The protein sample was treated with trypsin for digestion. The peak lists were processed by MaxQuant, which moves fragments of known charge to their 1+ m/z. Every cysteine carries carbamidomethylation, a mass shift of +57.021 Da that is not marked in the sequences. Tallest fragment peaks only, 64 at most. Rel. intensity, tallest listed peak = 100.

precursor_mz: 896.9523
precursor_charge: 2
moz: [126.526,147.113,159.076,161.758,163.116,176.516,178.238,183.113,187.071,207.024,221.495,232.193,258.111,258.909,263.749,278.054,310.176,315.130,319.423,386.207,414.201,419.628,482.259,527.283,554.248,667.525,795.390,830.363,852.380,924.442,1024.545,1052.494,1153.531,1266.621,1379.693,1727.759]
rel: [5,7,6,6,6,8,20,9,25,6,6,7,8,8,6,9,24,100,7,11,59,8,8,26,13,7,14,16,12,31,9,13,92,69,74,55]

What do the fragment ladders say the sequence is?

The precursor is at m/z 896.9523, its charge is 2+, and its neutral mass is 1791.890 Da.

Reading from the C-terminal end, the y series starts at water plus a proton (19.018):
y1 147.113: +128.095 = K
y2 310.176: +163.063 = Y
y4 554.248: +244.072 = a gap that fits D + E, or M(+15.99) + P (order open)
y6 795.390: +241.142 = a gap that fits L/I + Q (order open)
y7 924.442: +129.052 = E
y8 1052.494: +128.052 = Q
y9 1153.531: +101.037 = T
y10 1266.621: +113.090 = L/I
y11 1379.693: +113.072 = L/I
Taking the last y ion from MH+ leaves 413.20 = residues not identified by this step

b series, reading in from the N-terminus, initial value a proton (1.007):
b ion 187.071: +186.064 = a gap that fits W, or A + D, or E + G (order open)
b ion 315.130: +128.059 = Q
b ion 414.201: +99.071 = V
b ion 527.283: +113.082 = L/I

Together the steps give <gap 186.064>QVLLTQE<gap 241.142><gap 244.072>YK, with each open stretch written as its mass. Mass does not tell L from I, so L stands for either.

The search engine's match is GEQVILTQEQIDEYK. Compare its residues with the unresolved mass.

Gap 186.064 -> GE (186.064)
Gap 241.142 -> QI (241.143)
Gap 244.072 -> DE (244.070)
Calculated mass 1791.889 Da; observed 1791.890 Da.

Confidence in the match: 99%
Marked peaks: 147.113 y1; 310.176 y2; 554.248 y4; 795.390 y6; 924.442 y7; 1052.494 y8; 1153.531 y9; 1266.621 y10; 1379.693 y11; 187.071 b2; 315.130 b3; 414.201 b4; 527.283 b5; 159.076 a2; 386.207 a4; 258.111 internal EQ